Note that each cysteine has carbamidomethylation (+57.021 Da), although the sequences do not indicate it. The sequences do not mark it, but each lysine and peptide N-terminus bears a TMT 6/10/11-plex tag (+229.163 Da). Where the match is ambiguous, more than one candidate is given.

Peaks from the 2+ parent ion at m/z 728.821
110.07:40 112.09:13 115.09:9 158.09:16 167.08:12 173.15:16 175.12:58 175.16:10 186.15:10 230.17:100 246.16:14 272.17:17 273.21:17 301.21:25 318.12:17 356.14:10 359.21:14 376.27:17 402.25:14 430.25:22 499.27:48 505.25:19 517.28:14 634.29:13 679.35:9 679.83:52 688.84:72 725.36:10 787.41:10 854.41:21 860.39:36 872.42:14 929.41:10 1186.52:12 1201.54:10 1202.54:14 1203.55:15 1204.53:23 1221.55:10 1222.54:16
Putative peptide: AES[Phospho]PEEVACR - 0.99
Monoisotopic mass: 1455.6268 Da | Intensity explained: 57% | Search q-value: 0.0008 | Protein's organism: Homo sapiens | Order not shown by the fragments: P4-E5, V7-C9
Fragment assignments:
112.09 → imm R-NH3
158.09 → y1-NH3
175.12 → y1
230.17 → intact tag
273.21 → a1
301.21 → b1
318.12 → y2-NH3
356.14 → internal PEE
402.25 → a2
430.25 → b2
499.27 → b3-H3PO4
505.25 → y4
634.29 → y5
679.83 → p-H3PO4^2
725.36 → b5-H3PO4
854.41 → b6-H3PO4
860.39 → y7
929.41 → y8-H3PO4

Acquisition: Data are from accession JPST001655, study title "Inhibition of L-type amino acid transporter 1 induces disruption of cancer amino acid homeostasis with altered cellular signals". The sample was taken from Homo sapiens. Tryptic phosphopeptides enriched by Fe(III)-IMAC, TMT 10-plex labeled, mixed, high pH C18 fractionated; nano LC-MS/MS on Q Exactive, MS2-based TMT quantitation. Experimental condition: material: biliary tract cancer cells; strain: KKU-100; time: 15 min; extract: Fe(III)-IMAC phosphopeptide enrichment. The digestion used trypsin. The measurements were made on Q Exactive.